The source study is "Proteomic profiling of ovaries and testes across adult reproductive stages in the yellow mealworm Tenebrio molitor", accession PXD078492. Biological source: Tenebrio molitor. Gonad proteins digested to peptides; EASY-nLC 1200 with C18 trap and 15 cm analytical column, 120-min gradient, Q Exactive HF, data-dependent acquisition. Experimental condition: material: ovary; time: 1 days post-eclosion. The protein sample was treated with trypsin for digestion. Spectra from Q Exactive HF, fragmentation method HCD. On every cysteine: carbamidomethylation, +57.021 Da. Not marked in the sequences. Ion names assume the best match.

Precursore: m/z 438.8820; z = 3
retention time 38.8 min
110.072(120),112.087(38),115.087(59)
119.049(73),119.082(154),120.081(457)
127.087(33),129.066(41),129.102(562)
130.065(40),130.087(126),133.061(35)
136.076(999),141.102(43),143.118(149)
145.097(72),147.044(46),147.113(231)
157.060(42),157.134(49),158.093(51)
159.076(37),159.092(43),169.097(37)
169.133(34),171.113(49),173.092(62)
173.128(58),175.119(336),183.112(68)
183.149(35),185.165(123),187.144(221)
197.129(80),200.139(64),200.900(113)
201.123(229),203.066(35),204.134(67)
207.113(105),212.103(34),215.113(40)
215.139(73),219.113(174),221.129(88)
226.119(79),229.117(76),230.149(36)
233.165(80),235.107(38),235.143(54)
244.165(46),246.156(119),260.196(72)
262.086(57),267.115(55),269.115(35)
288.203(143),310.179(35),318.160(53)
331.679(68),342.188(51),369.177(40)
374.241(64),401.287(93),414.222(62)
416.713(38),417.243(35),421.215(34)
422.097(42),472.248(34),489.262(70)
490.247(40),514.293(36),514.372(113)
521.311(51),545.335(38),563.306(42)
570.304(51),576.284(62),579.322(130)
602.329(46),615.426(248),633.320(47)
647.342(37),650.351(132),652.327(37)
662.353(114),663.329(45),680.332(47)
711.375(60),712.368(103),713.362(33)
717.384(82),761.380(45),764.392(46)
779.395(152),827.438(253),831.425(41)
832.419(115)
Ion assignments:
y1 +R 175.119
y2 +I 288.203
y3 +E 417.243
y4 +K 545.335
y6 +GD 717.384
y7 +D 832.419
y7++ 416.713
y8++ +F 490.247
y10++ +AT 576.284
b2 +YA 235.107
y1-NH3 158.093
a2 207.113
R-NH3 immonium 112.087
F immonium 120.081
Y immonium 136.076
Rank 1: YATFDGDKEIR [very strong]
Mods: none
Chemical formula: C58H87N15O20
Calculated monoisotopic mass: 1313.6252 Da
Cleavages seen: 9 of 10
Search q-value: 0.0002
From protein: Apolipophorin (GEV33_002527, A0A8J6HTA6)
Protein positions: 395-405
Organism: Tenebrio molitor
Neutral mass: 1313.624 Da
Order not fixed by the main ion series: G6-D7